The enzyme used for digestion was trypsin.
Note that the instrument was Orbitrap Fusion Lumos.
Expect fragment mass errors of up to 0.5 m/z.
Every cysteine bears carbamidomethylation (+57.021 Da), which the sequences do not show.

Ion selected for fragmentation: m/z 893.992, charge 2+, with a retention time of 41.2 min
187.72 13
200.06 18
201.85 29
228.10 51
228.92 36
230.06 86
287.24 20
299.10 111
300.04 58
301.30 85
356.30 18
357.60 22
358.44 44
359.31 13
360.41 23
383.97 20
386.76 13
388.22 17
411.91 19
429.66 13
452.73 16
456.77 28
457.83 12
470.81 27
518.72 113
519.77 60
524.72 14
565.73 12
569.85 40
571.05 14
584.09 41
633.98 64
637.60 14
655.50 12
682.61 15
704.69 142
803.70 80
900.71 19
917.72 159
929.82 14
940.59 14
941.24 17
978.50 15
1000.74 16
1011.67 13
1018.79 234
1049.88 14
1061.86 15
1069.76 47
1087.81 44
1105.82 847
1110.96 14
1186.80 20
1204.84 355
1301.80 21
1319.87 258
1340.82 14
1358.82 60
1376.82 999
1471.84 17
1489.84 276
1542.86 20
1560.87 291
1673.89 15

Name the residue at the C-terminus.
Arginine [R].

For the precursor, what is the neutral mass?
1785.969 Da, which is the difference m/z − 1.00728 multiplied by 2.

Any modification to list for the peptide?
Negative.

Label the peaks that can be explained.
518.72: y4
704.69: y6 +AD
803.70: y7 +V
917.72: y8 +N
1018.79: y9 +T
1105.82: y10 +S
1204.84: y11 +V
1319.87: y12 +D
1376.82: y13 +G
1489.84: y14 +L
1560.87: y15 +A
682.61: b7
1087.81: y10-H2O
1186.80: y11-H2O
1301.80: y12-H2O
1358.82: y13-H2O
1542.86: y15-H2O

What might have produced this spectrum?
ILALGDVSTNVADMLVR, 0.99

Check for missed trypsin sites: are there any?
No.

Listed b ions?
b7.